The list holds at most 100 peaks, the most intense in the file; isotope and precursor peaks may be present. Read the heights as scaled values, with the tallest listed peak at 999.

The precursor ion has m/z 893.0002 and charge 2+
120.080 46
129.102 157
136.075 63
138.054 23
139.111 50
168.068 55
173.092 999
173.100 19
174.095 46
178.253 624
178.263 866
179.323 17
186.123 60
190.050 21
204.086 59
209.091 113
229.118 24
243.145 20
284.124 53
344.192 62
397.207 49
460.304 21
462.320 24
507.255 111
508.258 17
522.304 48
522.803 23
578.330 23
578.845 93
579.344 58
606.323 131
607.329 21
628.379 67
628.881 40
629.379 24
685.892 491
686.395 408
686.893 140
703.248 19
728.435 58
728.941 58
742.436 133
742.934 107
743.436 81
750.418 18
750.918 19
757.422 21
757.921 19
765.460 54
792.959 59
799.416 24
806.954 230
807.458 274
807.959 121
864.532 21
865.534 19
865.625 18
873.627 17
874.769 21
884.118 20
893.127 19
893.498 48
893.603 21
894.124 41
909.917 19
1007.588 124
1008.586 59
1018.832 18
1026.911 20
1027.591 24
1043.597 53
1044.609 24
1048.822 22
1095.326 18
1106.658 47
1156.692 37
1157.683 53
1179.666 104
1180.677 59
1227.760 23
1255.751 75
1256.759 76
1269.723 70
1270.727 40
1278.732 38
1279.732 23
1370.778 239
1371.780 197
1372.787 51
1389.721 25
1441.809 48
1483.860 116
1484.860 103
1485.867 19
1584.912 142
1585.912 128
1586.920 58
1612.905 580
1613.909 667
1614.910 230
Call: TGGKYVPRAILVDLEPG
Assignment confidence: confident
PTMs: none
Theoretical neutral mass: 1783.9832 Da
Cleavages seen: 9 of 16
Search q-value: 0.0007
Precursor neutral mass: 1783.986 Da
Order not fixed by the main ion series: T1-K4, P7-I10, P16-G17
Annotation:
* 136.075 = imm. Y
* 173.092 = y2
* 174.095 = y2 isotope
* 186.123 = internal GK
* 229.118 = internal DL
* 243.145 = internal GGK
* 284.124 = y3-H2O
* 344.192 = b4
* 397.207 = y4-H2O
* 507.255 = b5
* 508.258 = b5 isotope
* 522.304 = b10++
* 522.803 = b10++ isotope
* 578.330 = a6
* 578.845 = b11++
* 579.344 = b11++ isotope
* 606.323 = b6
* 607.329 = b6 isotope
* 628.379 = b12++
* 628.881 = b12++ isotope
* 629.379 = b12++ 2nd isotope
* 685.892 = b13++
* 686.395 = b13++ isotope
* 686.893 = b13++ 2nd isotope
* 742.436 = b14++
* 742.934 = b14++ isotope
* 743.436 = b14++ 2nd isotope
* 806.954 = b15++
* 807.458 = b15++ isotope
* 807.959 = b15++ 2nd isotope
* 1043.597 = b10
* 1044.609 = b10 isotope
* 1156.692 = b11
* 1179.666 = y11
* 1180.677 = y11 isotope
* 1227.760 = a12
* 1255.751 = b12
* 1256.759 = b12 isotope
* 1278.732 = y12
* 1279.732 = y12 isotope
* 1370.778 = b13
* 1371.780 = b13 isotope
* 1372.787 = b13 2nd isotope
* 1441.809 = y13
* 1483.860 = b14
* 1484.860 = b14 isotope
* 1485.867 = b14 2nd isotope
* 1584.912 = a15
* 1585.912 = a15 isotope
* 1586.920 = a15 2nd isotope
* 1612.905 = b15
* 1613.909 = b15 isotope
* 1614.910 = b15 2nd isotope

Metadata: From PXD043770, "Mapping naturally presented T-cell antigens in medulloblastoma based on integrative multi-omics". Species sampled: Homo sapiens. Recorded for this sample: material: brain tumor tissue; clinical group: medulloblastoma; extract: HLA class II immunoprecipitation (Tü39 and L243). Undigested sample; no protease applied. Instrument and fragmentation method: Orbitrap Fusion Lumos, HCD.